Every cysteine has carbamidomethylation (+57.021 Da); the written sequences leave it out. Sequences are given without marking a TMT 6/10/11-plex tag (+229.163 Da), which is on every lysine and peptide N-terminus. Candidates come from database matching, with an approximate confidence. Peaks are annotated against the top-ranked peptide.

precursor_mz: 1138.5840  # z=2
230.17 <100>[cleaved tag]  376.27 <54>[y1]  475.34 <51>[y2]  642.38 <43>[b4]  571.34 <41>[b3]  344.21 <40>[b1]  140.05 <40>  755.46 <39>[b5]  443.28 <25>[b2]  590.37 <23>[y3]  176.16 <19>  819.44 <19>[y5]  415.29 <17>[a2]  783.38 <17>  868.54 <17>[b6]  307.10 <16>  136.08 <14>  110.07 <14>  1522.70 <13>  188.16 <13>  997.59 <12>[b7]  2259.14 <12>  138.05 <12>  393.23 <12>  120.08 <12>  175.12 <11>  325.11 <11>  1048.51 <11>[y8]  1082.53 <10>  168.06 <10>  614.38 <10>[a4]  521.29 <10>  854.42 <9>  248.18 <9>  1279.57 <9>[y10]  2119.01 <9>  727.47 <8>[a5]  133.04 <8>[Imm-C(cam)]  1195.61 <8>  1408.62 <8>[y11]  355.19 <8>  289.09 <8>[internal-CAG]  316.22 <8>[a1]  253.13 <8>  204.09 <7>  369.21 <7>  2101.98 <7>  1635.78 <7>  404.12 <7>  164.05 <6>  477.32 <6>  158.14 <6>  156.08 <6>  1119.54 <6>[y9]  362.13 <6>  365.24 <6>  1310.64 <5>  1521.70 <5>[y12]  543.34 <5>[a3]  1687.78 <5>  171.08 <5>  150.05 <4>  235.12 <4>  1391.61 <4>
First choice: NVQALLECAGGDNDDVK
Estimated confidence: 0.99
Could also be: -
Elemental formula: C89[13C]8H160N24[15N]2O34S
Calculated mass: 2275.1520 Da
Precursor mass error: +0.6 ppm
Explained intensity: 59%
Bond coverage: 13 of 16
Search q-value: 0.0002
From protein: tRNA (cytosine(34)-C(5))-methyltransferase (NEMVEDRAFT_v1g20689, A7SAM8)
Neutral mass: 2275.153 Da

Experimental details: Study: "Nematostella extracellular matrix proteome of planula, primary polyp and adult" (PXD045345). The material is from Nematostella vectensis. The proteins underwent trypsin digestion. Acquired on Q Exactive.